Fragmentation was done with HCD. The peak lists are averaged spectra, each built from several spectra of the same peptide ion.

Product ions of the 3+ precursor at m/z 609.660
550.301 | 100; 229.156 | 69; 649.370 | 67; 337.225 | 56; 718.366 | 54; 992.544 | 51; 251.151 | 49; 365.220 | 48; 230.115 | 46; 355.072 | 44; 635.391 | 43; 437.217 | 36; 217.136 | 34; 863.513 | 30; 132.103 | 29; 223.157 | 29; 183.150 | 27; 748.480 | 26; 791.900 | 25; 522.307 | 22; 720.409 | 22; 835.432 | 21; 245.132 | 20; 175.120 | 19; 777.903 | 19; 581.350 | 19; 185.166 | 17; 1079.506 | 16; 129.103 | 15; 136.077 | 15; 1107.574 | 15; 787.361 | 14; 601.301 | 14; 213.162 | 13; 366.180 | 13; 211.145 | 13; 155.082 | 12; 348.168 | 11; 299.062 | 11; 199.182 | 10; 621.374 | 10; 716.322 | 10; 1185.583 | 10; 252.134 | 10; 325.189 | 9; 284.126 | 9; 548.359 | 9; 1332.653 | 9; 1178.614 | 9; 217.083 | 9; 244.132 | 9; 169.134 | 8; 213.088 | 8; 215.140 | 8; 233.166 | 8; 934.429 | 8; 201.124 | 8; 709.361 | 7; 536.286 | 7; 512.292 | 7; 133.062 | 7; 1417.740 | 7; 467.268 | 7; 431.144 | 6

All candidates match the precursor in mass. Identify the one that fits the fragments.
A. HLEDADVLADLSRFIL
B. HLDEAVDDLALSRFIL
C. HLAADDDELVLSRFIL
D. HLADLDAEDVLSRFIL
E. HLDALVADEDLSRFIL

E; HLDALVADEDLSRFIL. b and y ions matched to peaks: 9 for A, 9 for B, 8 for C, 10 for D and 18 for E.

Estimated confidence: firm
Explained peaks:
  132.10 y1
  185.17 LV-CO internal
  201.12 LS internal
  213.16 LV internal
  223.16 a2
  251.15 b2
  325.19 b6++
  348.17 b3-H2O
  366.18 b3
  431.14 ADED internal
  437.22 b4
  522.31 a5
  548.36 y4
  550.30 b5
  621.37 a6
  635.39 y5
  649.37 b6
  709.36 b13-H2O++
  718.37 b13++
  720.41 b7
  748.48 y6
  791.90 b14++
  835.43 b8
  992.54 y8
  1079.51 b10
  1107.57 y9
  1178.61 y10